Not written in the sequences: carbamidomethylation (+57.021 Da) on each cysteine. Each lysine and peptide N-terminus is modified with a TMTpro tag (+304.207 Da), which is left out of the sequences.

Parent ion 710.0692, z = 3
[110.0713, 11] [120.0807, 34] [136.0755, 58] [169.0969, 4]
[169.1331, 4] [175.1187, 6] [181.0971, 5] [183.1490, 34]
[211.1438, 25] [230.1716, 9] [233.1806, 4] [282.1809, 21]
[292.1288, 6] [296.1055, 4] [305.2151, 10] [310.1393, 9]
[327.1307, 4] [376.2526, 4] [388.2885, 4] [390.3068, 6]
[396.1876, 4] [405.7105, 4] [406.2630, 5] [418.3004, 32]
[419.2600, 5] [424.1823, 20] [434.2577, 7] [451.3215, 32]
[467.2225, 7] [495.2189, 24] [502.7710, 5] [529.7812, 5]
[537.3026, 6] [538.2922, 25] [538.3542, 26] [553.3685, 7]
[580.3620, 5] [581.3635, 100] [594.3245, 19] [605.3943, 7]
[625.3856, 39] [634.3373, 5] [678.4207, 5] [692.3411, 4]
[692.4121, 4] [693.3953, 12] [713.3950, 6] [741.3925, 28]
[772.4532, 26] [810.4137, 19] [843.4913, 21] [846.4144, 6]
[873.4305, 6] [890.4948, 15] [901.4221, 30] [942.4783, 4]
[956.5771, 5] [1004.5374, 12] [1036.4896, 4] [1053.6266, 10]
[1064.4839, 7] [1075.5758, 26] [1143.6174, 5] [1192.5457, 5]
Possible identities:
1) LYPPDNAPLAFSSK, 0.99
PTMs: only the fixed ones; Elemental formula: C87[13C]14H156N18[15N]4O27; Monoisotopic mass: 2127.1861 Da; Precursor mass error: -0.2 ppm; Share of listed intensity explained: 66%; Backbone bonds with an ion: 12 of 13; Protein match: Isoform 2 of Splicing regulatory glutamine/lysine-rich protein 1 (SREK1, Q8WXA9-2); Location: 50-63; Protein's organism: Homo sapiens; Order taken from the database: P4-D5
Annotation:
[110.0713, 11] [?] [120.0807, 34] [F immonium] [136.0755, 58] [Y immonium] [169.0969, 4] [internal AP]
[169.1331, 4] [?] [175.1187, 6] [?] [181.0971, 5] [?] [183.1490, 34] [internal PL-CO]
[211.1438, 25] [internal PL] [230.1716, 9] [?] [233.1806, 4] [?] [282.1809, 21] [internal APL]
[292.1288, 6] [?] [296.1055, 4] [?] [305.2151, 10] [tag ion] [310.1393, 9] [internal PPD]
[327.1307, 4] [internal PDN] [376.2526, 4] [?] [388.2885, 4] [?] [390.3068, 6] [a1]
[396.1876, 4] [?] [405.7105, 4] [?] [406.2630, 5] [?] [418.3004, 32] [b1]
[419.2600, 5] [?] [424.1823, 20] [internal PPDN] [434.2577, 7] [?] [451.3215, 32] [y1]
[467.2225, 7] [?] [495.2189, 24] [internal PPDNA] [502.7710, 5] [?] [529.7812, 5] [?]
[537.3026, 6] [?] [538.2922, 25] [?] [538.3542, 26] [y2] [553.3685, 7] [a2]
[580.3620, 5] [?] [581.3635, 100] [b2] [594.3245, 19] [?] [605.3943, 7] [?]
[625.3856, 39] [y3] [634.3373, 5] [?] [678.4207, 5] [b3] [692.3411, 4] [?]
[692.4121, 4] [?] [693.3953, 12] [?] [713.3950, 6] [?] [741.3925, 28] [?]
[772.4532, 26] [y4] [810.4137, 19] [?] [843.4913, 21] [y5] [846.4144, 6] [?]
[873.4305, 6] [?] [890.4948, 15] [b5] [901.4221, 30] [?] [942.4783, 4] [?]
[956.5771, 5] [y6] [1004.5374, 12] [b6] [1036.4896, 4] [?] [1053.6266, 10] [y7]
[1064.4839, 7] [?] [1075.5758, 26] [b7] [1143.6174, 5] [?] [1192.5457, 5] [?]

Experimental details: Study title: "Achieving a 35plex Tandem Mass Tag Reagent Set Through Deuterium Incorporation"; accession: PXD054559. Source organism: Homo sapiens. Cell lysis in 8 M urea/EPPS, reduction (TCEP), alkylation (iodoacetamide), chloroform-methanol precipitation, Lys-C/trypsin digestion, TMTpro/TMTproD labelling with bridge channel, pooling, Sep-Pak desalting; Orbitrap Exploris 480 / Eclipse LC-MS/MS. Sample details: material: cells. The sample was digested using trypsin. Dissociation method: HCD.